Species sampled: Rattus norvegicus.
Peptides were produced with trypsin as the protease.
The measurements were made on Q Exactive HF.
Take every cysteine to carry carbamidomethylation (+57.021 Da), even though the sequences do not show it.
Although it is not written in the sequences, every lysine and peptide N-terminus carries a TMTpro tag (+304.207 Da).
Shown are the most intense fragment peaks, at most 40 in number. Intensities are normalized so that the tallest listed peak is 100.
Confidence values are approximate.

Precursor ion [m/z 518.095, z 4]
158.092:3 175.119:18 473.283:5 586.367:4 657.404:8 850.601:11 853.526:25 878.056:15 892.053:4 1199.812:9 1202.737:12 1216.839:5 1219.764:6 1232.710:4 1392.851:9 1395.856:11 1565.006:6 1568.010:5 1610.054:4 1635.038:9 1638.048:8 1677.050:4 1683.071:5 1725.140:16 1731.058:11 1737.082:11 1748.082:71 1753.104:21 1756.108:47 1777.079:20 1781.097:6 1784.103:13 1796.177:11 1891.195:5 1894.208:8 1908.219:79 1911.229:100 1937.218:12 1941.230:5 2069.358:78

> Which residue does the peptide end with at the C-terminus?
R, arginine.

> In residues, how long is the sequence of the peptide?
Length: 14 residues.

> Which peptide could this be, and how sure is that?
LKPLRPVALAGAVR - 0.99

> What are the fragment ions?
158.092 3 y1-NH3
175.119 18 y1
473.283 5 y5
586.367 4 y6
657.404 8 y7
850.601 11 b2
853.526 25 y9
878.056 15 ?
892.053 4 ?
1199.812 9 b5-NH3
1202.737 12 y12-NH3
1216.839 5 b5
1219.764 6 y12
1232.710 4 ?
1392.851 9 ?
1395.856 11 ?
1565.006 6 ?
1568.010 5 ?
1610.054 4 ?
1635.038 9 y13-NH3
1638.048 8 ?
1677.050 4 ?
1683.071 5 ?
1725.140 16 b11
1731.058 11 ?
1737.082 11 ?
1748.082 71 ?
1753.104 21 ?
1756.108 47 ?
1777.079 20 ?
1781.097 6 ?
1784.103 13 ?
1796.177 11 b12
1891.195 5 ?
1894.208 8 ?
1908.219 79 ?
1911.229 100 ?
1937.218 12 ?
1941.230 5 ?
2069.358 78 precursor

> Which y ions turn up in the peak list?
y1, y5, y6, y7, y9 and y12.

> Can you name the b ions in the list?
b2, b5, b11 and b12.

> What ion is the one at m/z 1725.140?
That peak, m/z 1725.140, is b11: the first 11 residues (LKPLRPVALAG), charge 1+.

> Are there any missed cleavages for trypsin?
Count: 0.